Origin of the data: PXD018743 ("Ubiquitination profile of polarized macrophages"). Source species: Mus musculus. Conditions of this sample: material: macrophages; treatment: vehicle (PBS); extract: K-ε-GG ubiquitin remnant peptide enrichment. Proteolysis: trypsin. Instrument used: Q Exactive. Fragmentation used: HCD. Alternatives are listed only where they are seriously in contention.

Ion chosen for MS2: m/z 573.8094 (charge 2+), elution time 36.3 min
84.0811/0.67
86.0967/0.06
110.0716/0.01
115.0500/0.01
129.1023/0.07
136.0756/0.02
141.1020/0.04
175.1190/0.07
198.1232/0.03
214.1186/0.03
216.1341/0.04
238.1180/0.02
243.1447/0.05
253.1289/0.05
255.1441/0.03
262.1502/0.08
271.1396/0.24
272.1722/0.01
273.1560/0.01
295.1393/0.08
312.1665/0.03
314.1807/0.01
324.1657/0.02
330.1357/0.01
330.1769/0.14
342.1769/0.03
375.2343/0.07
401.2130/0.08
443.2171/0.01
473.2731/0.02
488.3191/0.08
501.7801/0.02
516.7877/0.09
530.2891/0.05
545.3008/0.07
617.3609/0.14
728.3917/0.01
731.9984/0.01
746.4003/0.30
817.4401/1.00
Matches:
  SK[GG]AEELLSR - confident
Chemical formula: C47H83N15O18
Precursor error: +0.2 ppm
Bond coverage: 8 of 8
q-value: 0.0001
Neutral mass: 1145.604 Da
Residues the ladder does not order: none
What each peak is:
| m/z | ion |
|---|---|
| 175.1190 | y1 |
| 262.1502 | y2 |
| 375.2343 | y3 |
| 488.3191 | y4 |
| 617.3609 | y5 |
| 746.4003 | y6 |
| 817.4401 | y7 |
| 530.2891 | y8²⁺ |
| 330.1769 | b2 |
| 401.2130 | b3 |
| 728.3917 | y6-H2O |
| 312.1665 | b2-H2O |
| 314.1807 | int. K[GG]A |
| 86.0967 | immonium L/I |